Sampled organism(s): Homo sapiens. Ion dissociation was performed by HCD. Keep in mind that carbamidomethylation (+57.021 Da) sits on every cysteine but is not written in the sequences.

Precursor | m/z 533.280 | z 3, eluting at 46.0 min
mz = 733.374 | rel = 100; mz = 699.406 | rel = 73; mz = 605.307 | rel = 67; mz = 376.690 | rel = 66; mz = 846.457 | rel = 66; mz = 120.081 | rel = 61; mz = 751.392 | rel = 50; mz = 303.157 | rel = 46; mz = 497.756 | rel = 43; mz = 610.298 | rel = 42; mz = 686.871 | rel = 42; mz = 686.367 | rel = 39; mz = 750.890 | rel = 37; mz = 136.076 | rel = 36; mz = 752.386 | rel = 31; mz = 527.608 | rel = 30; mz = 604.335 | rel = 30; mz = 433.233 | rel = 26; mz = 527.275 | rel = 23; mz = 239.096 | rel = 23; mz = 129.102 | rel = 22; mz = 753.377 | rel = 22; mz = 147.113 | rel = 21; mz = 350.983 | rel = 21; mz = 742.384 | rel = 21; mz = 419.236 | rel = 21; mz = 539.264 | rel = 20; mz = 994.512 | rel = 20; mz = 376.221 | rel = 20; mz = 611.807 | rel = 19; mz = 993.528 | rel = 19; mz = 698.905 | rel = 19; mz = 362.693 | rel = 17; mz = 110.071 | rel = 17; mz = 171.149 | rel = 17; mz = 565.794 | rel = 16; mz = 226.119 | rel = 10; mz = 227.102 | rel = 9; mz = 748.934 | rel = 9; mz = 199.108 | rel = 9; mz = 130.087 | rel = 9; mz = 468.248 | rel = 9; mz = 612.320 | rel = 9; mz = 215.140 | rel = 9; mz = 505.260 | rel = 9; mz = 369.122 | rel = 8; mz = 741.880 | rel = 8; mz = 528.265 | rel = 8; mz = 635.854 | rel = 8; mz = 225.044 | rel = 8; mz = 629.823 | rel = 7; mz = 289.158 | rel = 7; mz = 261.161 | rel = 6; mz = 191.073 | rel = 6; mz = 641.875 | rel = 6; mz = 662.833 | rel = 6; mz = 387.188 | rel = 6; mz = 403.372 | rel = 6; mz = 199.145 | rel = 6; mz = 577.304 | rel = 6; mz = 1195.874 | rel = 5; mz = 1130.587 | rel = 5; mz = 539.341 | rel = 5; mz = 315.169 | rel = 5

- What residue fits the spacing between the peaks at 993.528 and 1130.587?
  The observed gap, 137.059, agrees with the residue mass of histidine (H), 137.059.

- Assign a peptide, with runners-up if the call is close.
  PQ[+0.9840]LQHFIEVETQK
Assignment confidence: probable

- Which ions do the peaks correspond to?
  y6 733.37, b5 605.31, b6++ 376.69, y7 846.46, imm F 120.08, y12++ iso1 751.39, b5++ 303.16, b8++ 497.76, y11++ iso1 686.87, y11++ 686.37, y12++ 750.89, b6 752.39, prec-NH3+++ 527.61, y5 604.34, b7++ 433.23, prec-H2O+++ 527.28, y1-H2O 129.10, y1 147.11, y12-NH3++ 742.38, b8 994.51, y3 376.22, b10++ 611.81, y8 993.53, imm H 110.07, y9++ 565.79, b2 227.10, a2 199.11, y1-NH3 130.09, b4 468.25, y4 505.26, y12-H2O++ 741.88, y10++ 629.82, int(FI) 261.16, y9 1130.59

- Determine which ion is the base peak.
  m/z 733.374 is labelled y6, which refers to the last 6 residues (EVETQK), charge 1+.